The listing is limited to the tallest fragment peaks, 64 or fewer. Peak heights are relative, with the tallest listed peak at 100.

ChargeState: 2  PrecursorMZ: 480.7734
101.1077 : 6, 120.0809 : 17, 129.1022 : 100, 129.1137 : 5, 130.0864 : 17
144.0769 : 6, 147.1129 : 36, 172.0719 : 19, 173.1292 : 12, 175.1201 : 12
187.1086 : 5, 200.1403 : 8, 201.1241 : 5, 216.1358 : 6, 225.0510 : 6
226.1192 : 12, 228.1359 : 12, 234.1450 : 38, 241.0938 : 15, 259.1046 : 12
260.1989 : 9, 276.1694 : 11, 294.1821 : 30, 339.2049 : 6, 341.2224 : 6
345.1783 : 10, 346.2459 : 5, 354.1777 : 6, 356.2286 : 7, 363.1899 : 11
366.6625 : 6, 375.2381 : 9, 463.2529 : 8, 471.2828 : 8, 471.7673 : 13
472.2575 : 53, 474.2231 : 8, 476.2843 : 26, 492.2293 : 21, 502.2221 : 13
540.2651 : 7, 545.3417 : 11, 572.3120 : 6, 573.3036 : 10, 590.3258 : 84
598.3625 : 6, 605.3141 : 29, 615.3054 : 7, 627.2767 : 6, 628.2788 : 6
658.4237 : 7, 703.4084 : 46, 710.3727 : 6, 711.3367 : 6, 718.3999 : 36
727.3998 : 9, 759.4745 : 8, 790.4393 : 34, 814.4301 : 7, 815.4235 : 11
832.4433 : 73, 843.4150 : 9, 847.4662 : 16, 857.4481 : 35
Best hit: KNLIEESK (0.99)
Mods: none
Matched intensity: 48%
Bonds covered: 7 of 7
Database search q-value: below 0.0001
Protein's organism: Cellulophaga lytica
Order not fixed by the main ion series: none
Peaks accounted for: 101.1077 [a1], 129.1022 [y1-18], 130.0864 [y1-17], 147.1129 [y1], 216.1358 [y2-18], 226.1192 [b2-17], 234.1450 [y2], 339.2049 [b3-17], 345.1783 [y3-18], 356.2286 [b3], 363.1899 [y3], 471.7673 [parent-18(2+)], 472.2575 [parent-17(2+)], 474.2231 [y4-18], 492.2293 [y4], 598.3625 [b5], 605.3141 [y5], 710.3727 [b6-17], 718.3999 [y6], 727.3998 [b6], 814.4301 [b7], 815.4235 [y7-17], 832.4433 [y7]

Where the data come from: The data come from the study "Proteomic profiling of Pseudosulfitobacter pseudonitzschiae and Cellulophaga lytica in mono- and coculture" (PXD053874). Organisms in this study: Cellulophaga lytica and Pseudosulfitobacter pseudonitzschiae. The enzyme used for digestion was trypsin. Instrument and fragmentation method: Orbitrap Exploris 480, HCD.